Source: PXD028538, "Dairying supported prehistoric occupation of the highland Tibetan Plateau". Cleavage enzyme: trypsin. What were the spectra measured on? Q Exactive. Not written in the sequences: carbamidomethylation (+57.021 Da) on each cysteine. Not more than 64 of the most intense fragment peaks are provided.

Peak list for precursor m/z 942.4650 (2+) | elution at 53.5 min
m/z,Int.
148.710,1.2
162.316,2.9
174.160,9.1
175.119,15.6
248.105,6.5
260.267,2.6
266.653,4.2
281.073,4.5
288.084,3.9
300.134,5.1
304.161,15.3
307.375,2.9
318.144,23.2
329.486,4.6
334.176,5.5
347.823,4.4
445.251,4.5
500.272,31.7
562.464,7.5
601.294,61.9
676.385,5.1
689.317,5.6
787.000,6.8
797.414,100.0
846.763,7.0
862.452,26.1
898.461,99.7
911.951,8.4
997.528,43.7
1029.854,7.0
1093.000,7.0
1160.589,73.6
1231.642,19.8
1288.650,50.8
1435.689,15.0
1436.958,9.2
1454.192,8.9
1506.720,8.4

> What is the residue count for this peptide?
The peptide is 17 residues long.

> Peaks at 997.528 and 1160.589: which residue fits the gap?
Gap: 163.061 | Match: tyrosine (Y) | Residue mass: 163.063

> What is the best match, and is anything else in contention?
FSTLM(ox)GAYVTPVPAQ(deam)Q(deam)R - strong

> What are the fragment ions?
175.119: y(1)
304.161: y(2)
318.144: b(3)-18
334.176: int. AYV
601.294: y(5)
797.414: y(7)
898.461: y(8)
997.528: y(9)
1160.589: y(10)
1288.650: y(12)
1435.689: y(13)

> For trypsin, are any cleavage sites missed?
Zero.